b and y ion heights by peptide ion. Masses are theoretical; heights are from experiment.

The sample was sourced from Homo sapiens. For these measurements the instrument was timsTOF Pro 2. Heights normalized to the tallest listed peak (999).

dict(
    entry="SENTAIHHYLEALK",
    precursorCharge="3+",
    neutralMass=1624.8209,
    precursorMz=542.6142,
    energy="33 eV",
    MZ=[331.125, 331.234, 460.277, 505.775, 527.241, 562.317, 573.361, 597.835, 648.304, 648.359, 705.380, 736.424, 769.902, 873.483, 890.411, 1010.542, 1123.626, 1194.663],
    I=[399, 275, 253, 999, 460, 309, 303, 354, 365, 556, 842, 606, 528, 370, 342, 421, 264, 421],
    annotation=["b3", "y3", "y4", "y8^2", "b9^2", "y9^2", "y5", "y10^2", "b11^2", "y11^2", "y12^2", "y6", "y13^2", "y7", "b8", "y8", "y9", "y10"]
)

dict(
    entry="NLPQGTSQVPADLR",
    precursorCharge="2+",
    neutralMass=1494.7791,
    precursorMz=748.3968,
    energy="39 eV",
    MZ=[288.203, 325.187, 453.246, 474.267, 571.320, 611.315, 670.388, 698.347, 798.447, 826.405, 885.479, 925.474, 986.527, 1022.527, 1043.548, 1171.607, 1208.591, 1268.659],
    I=[565, 348, 539, 547, 999, 191, 678, 669, 530, 78, 408, 791, 191, 452, 652, 400, 530, 452],
    annotation=["y2", "b3", "b4", "y4", "y5", "b6", "y6", "b7", "y7", "b8", "y8", "b9", "y9", "b10", "y10", "y11", "b12", "y12"]
)

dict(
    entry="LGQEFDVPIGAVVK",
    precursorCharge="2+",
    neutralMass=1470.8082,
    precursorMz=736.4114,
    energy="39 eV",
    MZ=[246.181, 299.171, 345.250, 416.287, 428.214, 473.308, 575.282, 586.392, 683.445, 690.309, 782.513, 789.378, 886.430, 897.540, 999.515, 1044.609, 1056.536, 1127.573, 1173.651, 1358.731],
    I=[319, 163, 298, 294, 517, 276, 205, 220, 999, 202, 287, 184, 237, 344, 251, 262, 205, 181, 159, 184],
    annotation=["y2", "b3", "y3", "y4", "b4", "y5", "b5", "y6", "y7", "b6", "y8", "b7", "b8", "y9", "b9", "y10", "b10", "b11", "y11", "y13"]
)

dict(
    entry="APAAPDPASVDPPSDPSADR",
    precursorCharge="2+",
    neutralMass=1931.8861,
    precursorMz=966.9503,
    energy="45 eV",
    MZ=[523.251, 545.268, 660.295, 844.380, 877.441, 941.432, 992.468, 1056.459, 1388.633, 1410.650, 1622.729],
    I=[287, 964, 739, 565, 791, 999, 565, 608, 78, 617, 660],
    annotation=["b6", "y5", "y6", "y8", "b10", "y9", "b11", "y10", "b15", "y14", "y16"]
)

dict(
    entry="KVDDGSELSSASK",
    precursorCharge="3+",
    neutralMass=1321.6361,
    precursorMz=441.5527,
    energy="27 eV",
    MZ=[305.182, 343.198, 392.214, 458.225, 466.222, 479.246, 515.246, 548.244, 592.330, 602.278, 721.373, 731.321, 808.405, 844.405, 931.437, 1089.506],
    I=[135, 129, 226, 232, 144, 999, 311, 132, 335, 608, 194, 400, 285, 244, 100, 141],
    annotation=["y3", "b3", "y4", "b4", "b9^2", "y5", "b5", "y11^2", "y6", "b6", "y7", "b7", "y8", "b8", "b9", "b11"]
)

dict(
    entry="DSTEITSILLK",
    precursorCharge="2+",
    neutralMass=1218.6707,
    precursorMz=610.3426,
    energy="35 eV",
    MZ=[260.197, 304.114, 373.281, 433.157, 486.365, 546.241, 573.397, 647.288, 674.445, 787.529, 916.571, 960.488, 1017.619],
    I=[365, 235, 475, 340, 415, 360, 110, 365, 644, 999, 415, 180, 95],
    annotation=["y2", "b3", "y3", "b4", "y4", "b5", "y5", "b6", "y6", "y7", "y8", "b9", "y9"]
)

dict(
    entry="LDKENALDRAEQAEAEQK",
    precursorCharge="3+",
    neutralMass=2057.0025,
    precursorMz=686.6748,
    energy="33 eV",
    MZ=[275.171, 475.251, 486.256, 528.278, 580.289, 600.299, 604.294, 628.318, 637.802, 671.336, 675.331, 694.344, 729.863, 786.884, 792.387, 803.389, 827.905, 851.406, 892.427, 899.447, 915.453, 932.432, 956.456, 972.966, 1583.766],
    I=[289, 310, 413, 103, 306, 702, 99, 237, 198, 250, 323, 711, 331, 754, 202, 47, 439, 999, 680, 237, 525, 181, 344, 375, 207],
    annotation=["y2", "y4", "b4", "b9^2", "y10^2", "b5", "y5", "b11^2", "y11^2", "b6", "y6", "y12^2", "y13^2", "y14^2", "b14^2", "y7", "b15^2", "y15^2", "b16^2", "b8", "y16^2", "y8", "b17^2", "y17^2", "b14"]
)

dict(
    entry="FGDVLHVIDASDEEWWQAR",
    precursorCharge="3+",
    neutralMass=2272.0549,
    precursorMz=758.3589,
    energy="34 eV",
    MZ=[320.124, 373.690, 374.215, 438.212, 502.733, 560.294, 635.309, 669.336, 699.830, 746.373, 768.404, 857.391, 875.416, 881.488, 950.431, 996.515, 1014.460, 1063.500, 1067.552, 1119.485, 1269.611, 1398.654],
    I=[826, 999, 845, 922, 432, 922, 893, 605, 913, 577, 586, 739, 451, 432, 442, 279, 192, 605, 490, 749, 663, 211],
    annotation=["b3", "y5^2", "y3", "y6^2", "y7^2", "y4", "b12^2", "b6", "b13^2", "y5", "b7", "b15^2", "y6", "b8", "b16^2", "b9", "b17^2", "y18^2", "b10", "y8", "b12", "b13"]
)